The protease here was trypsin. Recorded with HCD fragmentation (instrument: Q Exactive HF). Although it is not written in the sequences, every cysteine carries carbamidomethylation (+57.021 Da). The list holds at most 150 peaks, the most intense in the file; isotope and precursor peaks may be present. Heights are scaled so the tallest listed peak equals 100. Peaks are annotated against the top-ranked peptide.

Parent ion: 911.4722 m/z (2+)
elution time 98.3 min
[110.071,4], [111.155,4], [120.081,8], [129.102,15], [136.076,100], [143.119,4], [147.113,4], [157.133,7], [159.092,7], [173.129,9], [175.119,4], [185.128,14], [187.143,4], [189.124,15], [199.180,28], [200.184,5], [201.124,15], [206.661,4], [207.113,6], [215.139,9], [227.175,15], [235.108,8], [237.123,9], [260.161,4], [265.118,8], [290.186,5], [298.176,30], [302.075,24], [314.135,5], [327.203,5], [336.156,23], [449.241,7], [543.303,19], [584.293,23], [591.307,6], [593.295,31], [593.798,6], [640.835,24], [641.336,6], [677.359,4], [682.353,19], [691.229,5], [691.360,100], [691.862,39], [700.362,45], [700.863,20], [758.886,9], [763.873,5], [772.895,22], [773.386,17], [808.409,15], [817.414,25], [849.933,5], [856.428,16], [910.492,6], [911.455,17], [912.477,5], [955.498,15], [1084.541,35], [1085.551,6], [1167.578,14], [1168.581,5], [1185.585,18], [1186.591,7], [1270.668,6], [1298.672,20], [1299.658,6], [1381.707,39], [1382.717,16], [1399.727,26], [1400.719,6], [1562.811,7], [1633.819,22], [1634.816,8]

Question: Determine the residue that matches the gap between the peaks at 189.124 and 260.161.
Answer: It works out to 71.037, which fits alanine (A) (residue mass 71.037).

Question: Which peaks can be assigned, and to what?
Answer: y2 189.124, y3 260.161, b2 201.124, b4 543.303, b7 856.428, b8 955.498, b9 1084.541, b10 1185.585, b10^2 593.295, b11 1298.672, b12 1399.727, b12^2 700.362, b14 1633.819, b14^2 817.414, b10-H2O 1167.578, b10-H2O^2 584.293, b11-H2O^2 640.835, b12-H2O 1381.707, b12-H2O^2 691.360, b13-H2O^2 772.895, b13-NH3^2 773.386, b14-H2O^2 808.409, a2 173.129, int AI-CO 157.133, int AI 185.128, int TL-CO 187.143, int YA-CO 207.113, int TL 215.139, int YA 235.108, int TY-CO 237.123, int TY 265.118, int PSE 314.135, int TYA 336.156, int LTYA 449.241, Imm-Y 136.076, Imm-W 159.092, b10^2 iso1 593.798, b11-H2O^2 iso1 641.336, b12-H2O^2 iso1 691.862, b12^2 iso1 700.863, b9 iso1 1085.551, b10-H2O iso1 1168.581, b10 iso1 1186.591, b12-H2O iso1 1382.717, b12 iso1 1400.719, b14 iso1 1634.816

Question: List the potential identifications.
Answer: SIWRPSEVETLTYAIG (prob. 99%)

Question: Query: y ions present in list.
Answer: y2 and y3.

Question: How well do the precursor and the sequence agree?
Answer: The calculated value is m/z 911.4727, and the resulting error is -0.6 ppm.

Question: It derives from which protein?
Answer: Probable methyltransferase PMT26 (At5g64030, Q8L7V3), residues 814 to 829 (shared; other genes: 4).